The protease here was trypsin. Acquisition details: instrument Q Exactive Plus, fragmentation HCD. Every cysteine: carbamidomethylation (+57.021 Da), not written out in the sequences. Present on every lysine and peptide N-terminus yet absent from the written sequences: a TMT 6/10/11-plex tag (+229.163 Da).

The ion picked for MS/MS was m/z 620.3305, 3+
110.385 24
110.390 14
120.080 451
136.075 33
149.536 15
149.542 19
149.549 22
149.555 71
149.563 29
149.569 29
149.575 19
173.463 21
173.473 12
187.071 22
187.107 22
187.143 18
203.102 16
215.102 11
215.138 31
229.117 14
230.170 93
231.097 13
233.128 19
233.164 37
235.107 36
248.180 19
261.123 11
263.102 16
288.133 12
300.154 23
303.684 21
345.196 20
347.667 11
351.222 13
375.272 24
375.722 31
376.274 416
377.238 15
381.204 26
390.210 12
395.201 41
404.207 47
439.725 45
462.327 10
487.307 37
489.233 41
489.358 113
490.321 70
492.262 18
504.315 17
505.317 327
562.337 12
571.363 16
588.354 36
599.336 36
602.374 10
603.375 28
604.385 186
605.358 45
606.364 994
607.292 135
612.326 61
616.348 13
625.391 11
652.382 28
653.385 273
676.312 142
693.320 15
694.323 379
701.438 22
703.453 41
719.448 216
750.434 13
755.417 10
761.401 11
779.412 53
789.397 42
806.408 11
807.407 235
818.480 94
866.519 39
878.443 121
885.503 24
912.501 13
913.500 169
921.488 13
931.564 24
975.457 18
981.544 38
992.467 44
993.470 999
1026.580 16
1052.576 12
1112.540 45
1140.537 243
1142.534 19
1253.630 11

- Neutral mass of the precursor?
  1857.970 Da, where the mass equals 3 times (m/z − 1.00728).

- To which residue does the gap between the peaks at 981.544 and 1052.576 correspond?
  The gap comes to 71.032. The residue that fits is alanine (A), residue mass 71.037.

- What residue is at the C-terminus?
  K, that is, lysine.

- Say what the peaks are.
  * 993.470 = b7+
* 606.364 = y3+
* 120.080 = imm F
* 376.274 = y1+
* 694.323 = b4+
* 505.317 = y2+
* 1140.537 = b8+
* 807.407 = b5+
* 719.448 = y4+
* 676.312 = b4-H2O+
* 607.292 = b3+
* 878.443 = b6+
* 230.170 = cleaved tag
* 779.412 = a5+
* 1112.540 = a8+
* 789.397 = b5-H2O+
* 866.519 = y5+
* 981.544 = y6+
* 487.307 = y2-H2O+
* 588.354 = y3-H2O+
* 235.107 = int. FD-CO
* 215.138 = int. IT
* 300.154 = int. LAN[Deamidated]
* 187.071 = int. AN[Deamidated]
* 701.438 = y4-H2O+
* 303.684 = y3++
* 345.196 = b1+
* 492.262 = b2+
* 975.457 = b7-H2O+
* 187.143 = int. IT-CO
* 203.102 = int. TE-CO
* 263.102 = int. FD
* 351.222 = y4-H2O++
* 231.097 = int. TE
* 1052.576 = y7+
* 1253.630 = b9+

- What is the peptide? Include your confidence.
  DFDSLAN[Deamidated]FITEK (firm)

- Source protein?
  protein disulfide-isomerase (CTHT_0065740, G0SGB6, Chaetomium thermophilum), residues 117 to 128.

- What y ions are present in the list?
  y1, y2, y3, y4, y5, y6 and y7.

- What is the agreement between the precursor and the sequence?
  The m/z calculates to 620.3328, so the error is -3.7 ppm.

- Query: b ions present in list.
  b1, b2, b3, b4, b5, b6, b7, b8 and b9.